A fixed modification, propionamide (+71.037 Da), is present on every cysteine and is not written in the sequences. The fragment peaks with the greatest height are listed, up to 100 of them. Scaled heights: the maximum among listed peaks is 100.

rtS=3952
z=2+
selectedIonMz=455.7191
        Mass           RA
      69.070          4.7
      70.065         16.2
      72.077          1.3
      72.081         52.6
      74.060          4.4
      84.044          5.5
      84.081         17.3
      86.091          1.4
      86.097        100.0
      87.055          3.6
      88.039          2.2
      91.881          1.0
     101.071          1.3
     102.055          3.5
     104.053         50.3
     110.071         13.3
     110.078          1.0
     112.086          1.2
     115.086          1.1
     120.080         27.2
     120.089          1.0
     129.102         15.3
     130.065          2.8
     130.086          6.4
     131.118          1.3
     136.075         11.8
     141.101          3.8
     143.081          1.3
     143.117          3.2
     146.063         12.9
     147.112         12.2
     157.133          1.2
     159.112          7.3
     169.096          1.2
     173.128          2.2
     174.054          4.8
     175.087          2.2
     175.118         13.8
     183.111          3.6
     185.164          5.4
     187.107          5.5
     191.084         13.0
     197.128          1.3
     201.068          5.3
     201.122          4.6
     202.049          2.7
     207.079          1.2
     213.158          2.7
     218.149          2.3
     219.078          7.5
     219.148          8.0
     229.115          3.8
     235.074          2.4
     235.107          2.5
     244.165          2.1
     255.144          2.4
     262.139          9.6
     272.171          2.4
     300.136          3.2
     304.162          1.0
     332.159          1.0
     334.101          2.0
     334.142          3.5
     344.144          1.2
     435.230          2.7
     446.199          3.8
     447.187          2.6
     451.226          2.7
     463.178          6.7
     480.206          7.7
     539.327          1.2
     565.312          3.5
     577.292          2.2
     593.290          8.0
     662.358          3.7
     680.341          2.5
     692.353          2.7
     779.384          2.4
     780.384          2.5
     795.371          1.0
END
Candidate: MSVIW(diox)DK
Confidence: 0.90
Formula: C40H63N9O13S | Precursor mass error: -3.2 ppm | Intensity explained: 62% | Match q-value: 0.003
Marked peaks: immonium V 72.081 | immonium K-NH3 84.081 | immonium L/I 86.097 | immonium D 88.039 | immonium M 104.053 | y1-H2O 129.102 | y1-NH3 130.086 | y1 147.112 | internal-SV-CO 159.112 | internal-SV-H2O 169.096 | internal-VI-CO 185.164 | internal-SV 187.107 | a2 191.084 | b2-H2O 201.068 | internal-VI 213.158 | b2 219.078 | y2 262.139 | b3-H2O 300.136 | internal-IW(diox)-CO 304.162 | internal-IW(diox) 332.159 | internal-W(diox)D 334.101 | internal-IW(diox)D 447.187 | y3-NH3 463.178 | y3 480.206 | y4 593.290 | y5 692.353 | y6 779.384

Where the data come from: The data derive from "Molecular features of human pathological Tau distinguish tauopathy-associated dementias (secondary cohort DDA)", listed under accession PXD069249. Material from Homo sapiens was analysed. Recorded for this sample: material: brain tissue, Brodmann area 39; extract: sarkosyl-insoluble fraction; clinical group: corticobasal degeneration. Digestion protease: trypsin. Data were collected with HCD fragmentation on Q Exactive HF.